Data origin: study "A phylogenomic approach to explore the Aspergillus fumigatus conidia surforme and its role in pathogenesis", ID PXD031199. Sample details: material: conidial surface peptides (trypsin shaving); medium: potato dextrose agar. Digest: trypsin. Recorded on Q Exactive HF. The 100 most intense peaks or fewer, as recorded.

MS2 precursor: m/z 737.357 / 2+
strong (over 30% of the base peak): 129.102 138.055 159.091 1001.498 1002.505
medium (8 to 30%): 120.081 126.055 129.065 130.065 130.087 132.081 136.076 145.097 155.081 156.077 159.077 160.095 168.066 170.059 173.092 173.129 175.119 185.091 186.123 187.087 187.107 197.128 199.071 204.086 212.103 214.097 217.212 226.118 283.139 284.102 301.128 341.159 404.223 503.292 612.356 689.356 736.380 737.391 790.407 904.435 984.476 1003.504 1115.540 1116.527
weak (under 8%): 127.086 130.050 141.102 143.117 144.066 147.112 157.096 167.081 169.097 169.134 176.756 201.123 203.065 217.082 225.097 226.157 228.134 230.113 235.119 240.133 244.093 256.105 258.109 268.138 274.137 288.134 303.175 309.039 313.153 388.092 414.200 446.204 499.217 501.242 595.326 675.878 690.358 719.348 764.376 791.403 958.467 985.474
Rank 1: ATWNPNTGEVTQR
Est. probability: 0.99
Modified residues: none
Chemical formula: C62H96N20O22
Calculated mass: 1472.7008 Da
Backbone bonds with an ion: 10 of 12
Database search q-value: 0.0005
Protein: Galactose oxidase (ALT_3262, A0AAN4PGI6)
Protein positions: 260-272
Order not fixed by the main ion series: A1-T2, G8-E9
Annotated peaks: 145.097 [a2] | 155.081 [b2-H2O] | 159.091 [immonium W] | 160.095 [immonium W 13C] | 173.092 [b2] | 175.119 [y1] | 303.175 [y2] | 341.159 [b3-H2O] | 404.223 [y3] | 499.217 [PNTGE internal] | 503.292 [y4] | 689.356 [y6] | 690.358 [y6 13C] | 790.407 [y7] | 904.435 [y8] | 984.476 [y9-NH3] | 985.474 [y9-NH3 13C] | 1001.498 [y9] | 1002.505 [y9 13C] | 1003.504 [y9 13C2] | 1115.540 [y10]